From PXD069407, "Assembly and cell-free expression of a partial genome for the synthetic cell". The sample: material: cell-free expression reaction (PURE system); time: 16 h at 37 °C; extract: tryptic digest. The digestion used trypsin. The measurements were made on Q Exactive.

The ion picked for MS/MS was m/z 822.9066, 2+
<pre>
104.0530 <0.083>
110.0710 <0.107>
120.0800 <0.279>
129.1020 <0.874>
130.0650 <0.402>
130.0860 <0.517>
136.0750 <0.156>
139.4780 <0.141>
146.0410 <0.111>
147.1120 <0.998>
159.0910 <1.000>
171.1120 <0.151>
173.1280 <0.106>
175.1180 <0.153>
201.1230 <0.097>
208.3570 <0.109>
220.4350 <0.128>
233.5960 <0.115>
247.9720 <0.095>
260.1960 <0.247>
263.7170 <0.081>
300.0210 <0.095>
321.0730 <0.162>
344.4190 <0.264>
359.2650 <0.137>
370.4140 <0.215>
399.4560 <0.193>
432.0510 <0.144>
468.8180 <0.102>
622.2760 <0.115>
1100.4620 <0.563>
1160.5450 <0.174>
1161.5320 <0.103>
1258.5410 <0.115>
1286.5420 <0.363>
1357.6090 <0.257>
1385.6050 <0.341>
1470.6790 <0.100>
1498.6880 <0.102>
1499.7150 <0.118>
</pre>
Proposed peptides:
1) IGNSLDEFMAWVLK with a sodium ion in place of a proton (+21.982 Da); the site is not settled	90%
Identified fragments: [(147.1120, "y1"), (260.1960, "y2"), (359.2650, "y3"), (1160.5450, "y9"), (171.1120, "b2"), (622.2760, "b6"), (1100.4620, "b10"), (1286.5420, "b11"), (1385.6050, "b12"), (1498.6880, "b13"), (129.1020, "y1-H2O"), (130.0860, "y1-NH3"), (1258.5410, "a11"), (1357.6090, "a12"), (173.1280, "int SL-CO"), (201.1230, "int SL"), (104.0530, "M immonium"), (120.0800, "F immonium"), (159.0910, "W immonium")]